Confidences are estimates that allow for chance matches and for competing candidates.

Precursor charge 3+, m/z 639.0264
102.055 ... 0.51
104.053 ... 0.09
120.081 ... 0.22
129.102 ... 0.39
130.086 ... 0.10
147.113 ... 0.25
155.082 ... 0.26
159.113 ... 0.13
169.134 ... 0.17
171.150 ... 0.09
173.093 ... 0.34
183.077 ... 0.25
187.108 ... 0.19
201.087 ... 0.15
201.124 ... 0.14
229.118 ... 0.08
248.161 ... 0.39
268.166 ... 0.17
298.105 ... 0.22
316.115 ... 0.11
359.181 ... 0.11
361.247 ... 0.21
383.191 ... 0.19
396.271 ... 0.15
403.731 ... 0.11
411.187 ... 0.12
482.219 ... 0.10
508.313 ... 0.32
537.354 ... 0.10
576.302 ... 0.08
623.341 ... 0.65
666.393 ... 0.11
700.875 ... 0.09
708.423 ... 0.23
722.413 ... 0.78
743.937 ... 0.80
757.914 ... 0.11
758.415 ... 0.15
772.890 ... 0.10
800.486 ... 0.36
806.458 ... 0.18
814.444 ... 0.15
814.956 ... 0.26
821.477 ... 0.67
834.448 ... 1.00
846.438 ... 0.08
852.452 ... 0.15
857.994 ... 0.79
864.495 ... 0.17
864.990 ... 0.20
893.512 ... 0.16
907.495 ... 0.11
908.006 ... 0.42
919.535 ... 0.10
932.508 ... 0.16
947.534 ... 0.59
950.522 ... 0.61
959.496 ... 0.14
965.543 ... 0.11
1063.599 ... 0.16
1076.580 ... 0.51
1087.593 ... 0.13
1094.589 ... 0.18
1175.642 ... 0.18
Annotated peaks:
147.113  y1 +K
248.161  y2 +T
361.247  y3 +L
508.313  y4 +F
623.341  y5 +D
722.413  y6 +V
821.477  y7 +V
950.522  y8 +E
1063.599  y9 +I
708.423  y12(2+) +RPV
743.937  y13(2+) +A
800.486  y14(2+) +L
857.994  y15(2+) +D
893.512  y16(2+) +A
201.087  b2 +EA
316.115  b3 +D
852.452  b8
965.543  b9 +I
1094.589  b10 +E
834.448  b15(2+)
129.102  y1-H2O
130.086  y1-NH3
932.508  y8-H2O
183.077  b2-H2O
298.105  b3-H2O
411.187  b4-H2O
947.534  b9-H2O
1076.580  b10-H2O
1175.642  b11-H2O
102.055  a1
173.093  a2
201.124  internal DL-CO
229.118  internal DL
120.081  Imm-F
First choice: EADLARPVIEVVDFLTK
Posterior probability: 0.99
Competing matches: n/a
Elemental formula: C87H143N21O27
Theoretical neutral mass: 1914.0462 Da
Explained intensity: 73%
Cleavages seen: 14 of 16
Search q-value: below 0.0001
Source protein: Hypothetical nucleotide binding protein (MMP0281, Q6M0I9)
Protein positions: 428-444
Measured neutral mass: 1914.057 Da
Order not shown by the fragments: R6-V8

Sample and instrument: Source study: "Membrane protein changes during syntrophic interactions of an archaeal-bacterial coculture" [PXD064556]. Species in the dataset: Nitratidesulfovibrio vulgaris str. Hildenborough and Methanococcus maripaludis S2. The sample: treatment: monoculture; material: whole cells; medium: CCMA medium, anaerobic, 37 °C; time: stationary phase. For digestion, trypsin was used. Setup: Orbitrap Exploris 480, HCD.